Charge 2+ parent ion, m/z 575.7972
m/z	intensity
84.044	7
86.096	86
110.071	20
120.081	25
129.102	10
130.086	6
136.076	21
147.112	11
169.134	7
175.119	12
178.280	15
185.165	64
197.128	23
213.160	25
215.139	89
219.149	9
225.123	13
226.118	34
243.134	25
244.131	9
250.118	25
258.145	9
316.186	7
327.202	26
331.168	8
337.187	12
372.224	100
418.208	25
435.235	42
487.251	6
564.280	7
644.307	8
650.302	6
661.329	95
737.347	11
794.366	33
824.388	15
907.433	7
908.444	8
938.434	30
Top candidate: LVNYPEPYR, probability 99%
Modified residues: none
Elemental formula: C54H79N13O15
Precursor error: -1.7 ppm
Cleavages seen: 6 of 8
Source protein: Galactocerebrosidase (GALC, P54803)
Taxon: Homo sapiens
Precursor neutral mass: 1149.580 Da
Peptide ends: one end was not made by the enzyme
Assignments:
ion	m/z
imm(E-H2O)	84.044
imm(L/I)	86.096
imm(Y)	136.076
y1	175.119
a2	185.165
b2	213.160
b3	327.202
y5++	331.168
y3-NH3	418.208
y3	435.235
y4	564.280
y5-NH3	644.307
y5	661.329
y6	824.388
y7	938.434

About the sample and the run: The sample was prepared from Homo sapiens. Sample details: material: conditioned medium; strain: follower subpopulation. Proteins were cut into peptides with trypsin. Fragment spectra were generated by HCD and measured on Thermo Orbitrap Fusion Lumos Tribrid.